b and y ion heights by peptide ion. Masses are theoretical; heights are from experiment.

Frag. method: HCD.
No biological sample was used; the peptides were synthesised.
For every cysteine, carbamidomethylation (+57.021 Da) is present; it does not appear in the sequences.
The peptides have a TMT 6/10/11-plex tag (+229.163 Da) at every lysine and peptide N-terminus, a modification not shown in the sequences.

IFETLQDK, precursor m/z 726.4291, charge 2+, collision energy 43
{343.254, 81} b(1)
{376.276, 100} y(1)
{490.323, 32} b(2)
{491.303, 23} y(2)
{619.365, 70} b(3)
{720.413, 32} b(4)
{732.445, 13} y(4)
{833.493, 23} y(5)
{961.556, 6} b(6)
{962.536, 6} y(6)
{1076.583, 8} b(7)
{1109.604, 10} y(7)

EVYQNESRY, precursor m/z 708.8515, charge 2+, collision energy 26
{182.081, 5} y(1)
{338.182, 3} y(2)
{359.213, 35} b(1)
{425.214, 100} y(3)
{458.281, 31} b(2)
{554.257, 3} y(4)
{618.315, 73} b(8)++
{621.345, 21} b(3)
{668.300, 7} y(5)
{749.403, 25} b(4)
{863.446, 15} b(5)
{959.422, 27} y(7)
{992.489, 82} b(6)
{1058.490, 29} y(8)

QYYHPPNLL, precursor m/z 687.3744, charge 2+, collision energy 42
{132.102, 1} y(1)
{245.186, 3} y(2)
{358.229, 69} b(1)
{359.229, 8} y(3)
{411.211, 15} b(4)++
{456.282, 15} y(4)
{459.737, 2} b(5)++
{521.292, 100} b(2)
{553.334, 41} y(5)
{565.285, 3} b(7)++
{684.355, 92} b(3)
{821.414, 23} b(4)

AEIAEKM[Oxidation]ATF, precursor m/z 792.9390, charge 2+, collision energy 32
{267.134, 6} y(2)
{301.207, 50} b(1)
{430.250, 100} b(2)
{543.334, 60} b(3)
{550.839, 68} b(6)++
{614.371, 60} b(4)
{624.357, 36} b(7)++
{659.876, 38} b(8)++
{710.400, 62} b(9)++
{743.414, 82} b(5)
{842.464, 16} y(5)
{971.507, 12} y(6)
{1042.544, 28} y(7)
{1100.672, 14} b(6)
{1155.628, 26} y(8)
{1284.671, 22} y(9)

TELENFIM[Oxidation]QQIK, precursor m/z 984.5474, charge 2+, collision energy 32
{331.218, 23} b(1)
{376.276, 100} y(1)
{460.260, 56} b(2)
{489.360, 42} y(2)
{573.345, 36} b(3)
{617.418, 29} y(3)
{702.387, 52} b(4)
{745.477, 28} y(4)
{816.430, 45} b(5)
{892.512, 21} y(5)
{963.498, 62} b(6)
{1005.596, 12} y(6)
{1076.583, 60} b(7)
{1152.665, 8} y(7)
{1223.618, 10} b(8)
{1266.708, 14} y(8)
{1351.677, 7} b(9)
{1395.750, 9} y(9)
{1479.735, 10} b(10)
{1508.834, 6} y(10)
{1592.819, 10} b(11)
{1637.877, 3} y(11)

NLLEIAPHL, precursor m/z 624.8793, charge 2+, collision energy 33
{269.161, 42} y(2)
{344.213, 6} b(1)
{366.214, 100} y(3)
{437.251, 9} y(4)
{457.297, 11} b(2)
{550.335, 8} y(5)
{559.332, 30} b(8)++
{570.381, 13} b(3)
{699.424, 63} b(4)
{812.508, 44} b(5)
{883.545, 88} b(6)
{980.598, 2} b(7)

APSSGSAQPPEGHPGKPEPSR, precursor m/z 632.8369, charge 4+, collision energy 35
{175.119, 14} y(1)
{301.207, 13} b(1)
{359.204, 16} y(3)
{485.292, 10} b(3)
{500.293, 3} y(7)++
{506.274, 15} y(12)+++
{538.625, 52} y(13)+++
{548.819, 40} y(8)++
{572.324, 12} b(4)
{585.299, 12} y(5)
{617.349, 5} y(9)++
{629.346, 26} b(5)
{645.859, 17} y(10)++
{710.381, 9} y(11)++
{716.378, 40} b(6)
{758.907, 64} y(12)++
{787.415, 34} b(7)
{807.433, 100} y(13)++
{915.473, 36} b(8)
{1096.631, 20} y(8)

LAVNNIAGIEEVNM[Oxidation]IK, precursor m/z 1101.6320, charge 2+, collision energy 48
{343.254, 100} b(1)
{376.276, 35} y(1)
{414.291, 94} b(2)
{489.360, 10} y(2)
{513.360, 28} b(3)
{627.403, 24} b(4)
{741.446, 26} b(5)
{854.530, 5} b(6)
{925.567, 4} b(7)
{982.588, 4} b(8)

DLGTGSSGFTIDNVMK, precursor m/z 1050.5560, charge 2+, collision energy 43
{345.197, 100} b(1)
{376.276, 44} y(1)
{458.281, 23} b(2)
{507.316, 34} y(2)
{515.303, 24} b(3)
{606.385, 10} y(3)
{616.350, 14} b(4)
{673.372, 12} b(5)
{720.428, 20} y(4)
{760.404, 11} b(6)
{835.455, 8} y(5)
{847.436, 8} b(7)
{904.457, 15} b(8)
{948.539, 3} y(6)
{1049.586, 3} y(7)
{1051.526, 10} b(9)
{1152.573, 6} b(10)
{1253.676, 2} y(9)
{1265.657, 1} b(11)
{1340.708, 1} y(10)
{1380.684, 5} b(12)
{1494.727, 4} b(13)

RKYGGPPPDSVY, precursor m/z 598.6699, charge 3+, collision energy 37
{182.081, 15} y(1)
{281.150, 2} y(2)
{482.311, 1} b(4)++
{510.821, 10} b(5)++
{559.348, 8} b(6)++
{607.874, 9} b(7)++
{656.401, 4} b(8)++
{713.914, 100} b(9)++
{757.430, 31} b(10)++
{806.964, 2} b(11)++
{1020.635, 2} b(5)

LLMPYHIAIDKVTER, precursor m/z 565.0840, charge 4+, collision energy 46
{175.119, 28} y(1)
{343.254, 55} b(1)
{405.209, 4} y(3)
{431.271, 21} y(5)++
{456.338, 100} b(2)
{488.785, 3} y(6)++
{492.781, 2} b(6)++
{504.278, 3} y(4)
{545.327, 6} y(7)++
{580.845, 29} y(8)++
{587.379, 98} b(3)
{637.388, 15} y(9)++
{684.432, 7} b(4)
{705.917, 3} y(10)++
{847.495, 20} b(5)
{861.536, 3} y(5)
{976.562, 2} y(6)
{1089.646, 1} y(7)
{1160.684, 3} y(8)
{1273.768, 1} y(9)

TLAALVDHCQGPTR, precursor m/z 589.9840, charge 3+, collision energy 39
{175.119, 21} y(1)
{276.167, 2} y(2)
{331.218, 14} b(1)
{359.669, 1} y(6)++
{373.219, 9} y(3)
{428.198, 33} y(7)++
{430.241, 32} y(4)
{444.302, 19} b(2)
{485.712, 9} y(8)++
{515.339, 48} b(3)
{525.811, 11} b(8)++
{535.246, 4} y(9)++
{558.299, 26} y(5)
{586.376, 100} b(4)
{605.826, 4} b(9)++
{627.306, 2} y(11)++
{669.856, 2} b(10)++
{698.366, 2} b(11)++
{699.460, 40} b(5)
{718.330, 46} y(6)
{798.529, 7} b(6)
{855.389, 20} y(7)
{913.556, 25} b(7)
{970.416, 17} y(8)
{1069.484, 6} y(9)
{1182.568, 1} y(10)

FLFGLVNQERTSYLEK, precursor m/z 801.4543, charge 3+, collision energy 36
{376.276, 69} y(1)
{377.239, 100} b(1)
{490.323, 69} b(2)
{505.318, 42} y(2)
{563.327, 41} y(7)++
{618.402, 37} y(3)
{627.848, 6} y(8)++
{637.391, 35} b(3)
{691.878, 7} y(9)++
{694.413, 44} b(4)
{717.409, 20} b(10)++
{748.899, 13} y(10)++
{767.933, 3} b(11)++
{781.466, 25} y(4)
{798.433, 15} y(11)++
{807.497, 57} b(5)
{811.449, 6} b(12)++
{854.975, 9} y(12)++
{868.498, 30} y(5)
{883.486, 47} y(13)++
{892.980, 9} b(13)++
{906.565, 40} b(6)
{949.522, 10} b(14)++
{957.020, 65} y(14)++
{969.545, 37} y(6)
{1013.562, 69} y(15)++
{1014.044, 86} b(15)++
{1020.608, 14} b(7)
{1148.667, 7} b(8)
{1254.689, 2} y(8)
{1277.709, 9} b(9)
{1382.748, 1} y(9)
{1496.791, 4} y(10)
{1595.859, 3} y(11)
{1765.965, 3} y(13)
{1913.033, 1} y(14)